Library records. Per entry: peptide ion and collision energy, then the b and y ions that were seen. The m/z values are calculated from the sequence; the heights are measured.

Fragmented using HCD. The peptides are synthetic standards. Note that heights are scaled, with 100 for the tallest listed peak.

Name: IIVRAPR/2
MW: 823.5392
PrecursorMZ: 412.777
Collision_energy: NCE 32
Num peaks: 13
175.119 100 y1
227.175 63 b2
250.159 8 y4 2+
272.172 21 y2
299.693 32 y5 2+
343.209 47 y3
356.235 32 y6 2+
482.345 16 b4
499.310 8 y4
553.382 11 b5
598.378 32 y5
650.435 13 b6
711.462 5 y6

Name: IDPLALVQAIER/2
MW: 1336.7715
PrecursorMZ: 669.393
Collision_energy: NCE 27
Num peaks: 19
175.119 2 y1
229.118 5 b2
304.162 3 y2
326.171 8 b3
417.246 3 y3
439.255 3 b4
488.283 7 y4
510.292 13 b5
555.338 100 y10 2+
612.851 3 y11 2+
616.341 17 y5
623.376 8 b6
715.410 24 y6
722.445 4 b7
828.494 22 y7
899.531 26 y8
1012.615 4 y9
1109.668 8 y10
1224.695 1 y11

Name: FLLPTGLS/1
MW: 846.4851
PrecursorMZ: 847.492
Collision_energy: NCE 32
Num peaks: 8
261.160 30 b2
276.155 4 y3
374.244 4 b3
377.203 7 y4
474.256 100 y5
587.340 18 y6
629.366 11 b6
742.450 2 b7

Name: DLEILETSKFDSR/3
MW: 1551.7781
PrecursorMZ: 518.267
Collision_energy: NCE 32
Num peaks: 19
175.119 5 y1
229.118 57 b2
262.151 100 y2
326.674 2 y5 2+
358.161 22 b3
370.190 4 y6 2+
377.178 7 y3
420.714 22 y7 2+
471.245 2 b4
485.235 27 y8 2+
524.246 23 y4
541.777 71 y9 2+
598.320 47 y10 2+
652.341 13 y5
662.841 65 y11 2+
739.373 24 y6
840.421 41 y7
969.464 34 y8
1082.548 19 y9

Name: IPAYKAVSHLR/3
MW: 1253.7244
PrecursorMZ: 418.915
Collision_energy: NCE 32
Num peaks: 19
175.119 15 y1
211.144 4 b2
213.135 8 y3 2+
256.651 9 y4 2+
288.203 12 y2
306.185 3 y5 2+
341.703 4 y6 2+
405.751 33 y7 2+
425.262 17 y3
487.283 30 y8 2+
512.294 58 y4
522.801 42 y9 2+
571.327 38 y10 2+
611.362 44 y5
682.399 100 y6
810.494 32 y7
967.536 1 b9
973.558 16 y8
1044.595 5 y9

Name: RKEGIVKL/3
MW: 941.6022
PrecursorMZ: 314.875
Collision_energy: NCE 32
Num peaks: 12
132.102 60 y1
143.105 8 b2 2+
207.627 24 b3 2+
236.137 8 b4 2+
260.197 88 y2
285.203 68 b2
292.679 12 b5 2+
359.265 32 y3
414.246 32 b3
471.267 92 b4
584.352 100 b5
683.420 32 b6

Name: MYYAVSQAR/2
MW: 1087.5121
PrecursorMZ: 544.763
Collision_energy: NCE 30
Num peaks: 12
175.119 4 y1
246.156 2 y2
295.111 31 b2
374.215 3 y3
397.711 2 y7 2+
458.174 12 b3
461.247 29 y4
529.212 4 b4
560.315 36 y5
631.352 55 y6
794.416 100 y7
957.479 19 y8

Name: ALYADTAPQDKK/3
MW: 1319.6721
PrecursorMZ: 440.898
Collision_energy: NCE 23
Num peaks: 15
185.128 13 b2
275.208 4 y2
308.177 3 y5 2+
348.192 2 b3
394.219 2 y7 2+
451.733 7 y8 2+
487.251 17 y9 2+
568.783 100 y10 2+
615.346 10 y5
625.325 8 y11 2+
635.304 1 b6
686.383 3 y6
787.431 3 y7
902.458 6 y8
973.495 2 y9